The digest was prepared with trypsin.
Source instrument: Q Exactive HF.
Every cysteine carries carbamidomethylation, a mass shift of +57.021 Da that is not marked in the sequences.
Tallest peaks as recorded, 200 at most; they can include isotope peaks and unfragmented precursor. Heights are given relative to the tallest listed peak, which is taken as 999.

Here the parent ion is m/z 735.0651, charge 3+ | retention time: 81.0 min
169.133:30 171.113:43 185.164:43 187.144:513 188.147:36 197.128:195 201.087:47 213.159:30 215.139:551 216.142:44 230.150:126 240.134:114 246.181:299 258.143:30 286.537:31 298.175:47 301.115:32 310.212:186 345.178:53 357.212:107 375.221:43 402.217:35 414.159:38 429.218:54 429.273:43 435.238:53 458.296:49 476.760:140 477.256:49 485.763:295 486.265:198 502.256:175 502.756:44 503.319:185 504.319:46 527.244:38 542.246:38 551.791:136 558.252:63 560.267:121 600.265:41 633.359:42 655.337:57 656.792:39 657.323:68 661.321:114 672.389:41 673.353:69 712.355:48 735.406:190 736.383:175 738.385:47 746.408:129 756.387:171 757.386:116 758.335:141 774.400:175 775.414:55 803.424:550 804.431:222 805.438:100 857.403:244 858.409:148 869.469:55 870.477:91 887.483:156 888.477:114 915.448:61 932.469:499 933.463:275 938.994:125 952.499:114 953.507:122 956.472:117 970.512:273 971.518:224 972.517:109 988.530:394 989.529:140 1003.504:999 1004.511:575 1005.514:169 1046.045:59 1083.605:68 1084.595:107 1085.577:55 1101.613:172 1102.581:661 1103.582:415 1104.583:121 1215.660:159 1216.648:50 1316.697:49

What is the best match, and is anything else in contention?
ITITKDNTTIVAEGNEKEVK (high, 99%)

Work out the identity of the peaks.
int. VA	171.113
int. IV-CO	185.164
a2	187.144
a2 isotope	188.147
b2-H2O	197.128
int. AE	201.087
int. IV	213.159
b2	215.139
b2 isotope	216.142
int. TK	230.150
int. EK-H2O	240.134
y2	246.181
int. EK	258.143
int. EGN	301.115
b3-H2O	310.212
int. TKD	345.178
y3-H2O	357.212
y3	375.221
y7 2+	402.217
b4	429.273
b8-H2O 2+	435.238
b9-H2O 2+	485.763
b9-H2O 2+ isotope	486.265
y9 2+	502.256
y9 2+ isotope	502.756
y4	503.319
y4 isotope	504.319
y10 2+	551.791
b6	672.389
y6	746.408
y7	803.424
y7 isotope	804.431
y7 2nd isotope	805.438
b8-H2O	869.469
b8	887.483
y8-NH3	915.448
y8	932.469
b9-H2O	970.512
b9-H2O isotope	971.518
b9-H2O 2nd isotope	972.517
b9	988.530
b9 isotope	989.529
y9	1003.504
y9 isotope	1004.511
y9 2nd isotope	1005.514
b10-H2O	1083.605
b10-NH3	1084.595
b10	1101.613
y10	1102.581
y10 isotope	1103.582
y10 2nd isotope	1104.583
y11	1215.660
y12	1316.697

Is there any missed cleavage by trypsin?
Uncut after K5 and K17; total 2.

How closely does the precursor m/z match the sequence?
The m/z should be 735.0654 in theory, so the error is -0.4 ppm.